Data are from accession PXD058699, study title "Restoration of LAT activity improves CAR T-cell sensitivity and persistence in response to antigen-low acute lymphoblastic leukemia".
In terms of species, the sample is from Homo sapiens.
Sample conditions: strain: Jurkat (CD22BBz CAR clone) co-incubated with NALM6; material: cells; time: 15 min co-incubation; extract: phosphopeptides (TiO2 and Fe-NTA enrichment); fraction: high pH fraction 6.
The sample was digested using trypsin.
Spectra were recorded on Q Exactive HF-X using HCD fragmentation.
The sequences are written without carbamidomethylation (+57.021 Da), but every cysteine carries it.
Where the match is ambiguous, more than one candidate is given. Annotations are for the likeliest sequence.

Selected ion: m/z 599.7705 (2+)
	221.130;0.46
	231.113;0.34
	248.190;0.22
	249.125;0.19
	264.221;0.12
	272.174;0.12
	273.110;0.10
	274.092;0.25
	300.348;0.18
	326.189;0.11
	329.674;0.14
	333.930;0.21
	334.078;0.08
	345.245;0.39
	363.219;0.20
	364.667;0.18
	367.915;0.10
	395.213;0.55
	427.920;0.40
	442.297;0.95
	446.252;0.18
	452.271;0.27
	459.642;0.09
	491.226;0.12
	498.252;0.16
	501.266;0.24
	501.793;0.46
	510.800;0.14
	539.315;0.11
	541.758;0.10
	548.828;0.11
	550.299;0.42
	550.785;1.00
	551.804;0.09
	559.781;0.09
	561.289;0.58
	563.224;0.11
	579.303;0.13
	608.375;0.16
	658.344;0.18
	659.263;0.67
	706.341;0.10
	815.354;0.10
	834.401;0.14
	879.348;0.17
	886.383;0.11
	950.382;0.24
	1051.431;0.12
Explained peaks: y2+ 248.190, b2+ 326.189, y3+ 345.245, b3-H3PO4+ 395.213, y4+ 442.297, p-H3PO4++ 550.785, y6-H3PO4+ 608.375, b5-H3PO4+ 659.263, y6+ 706.341
Peptide call: R[+6.0201]YS[+79.9663]PS[+79.9663]PPPK[+4.0251] - 99%
Monoisotopic mass: 1197.5230 Da; Precursor mass error: +2.9 ppm; Matched intensity: 36%; Protein match: Serine/arginine repetitive matrix protein 1 (SRRM1, Q8IYB3); Observed mass: 1197.526 Da; Residues the ladder does not order: R1-Y2, P4-S5, P8-K9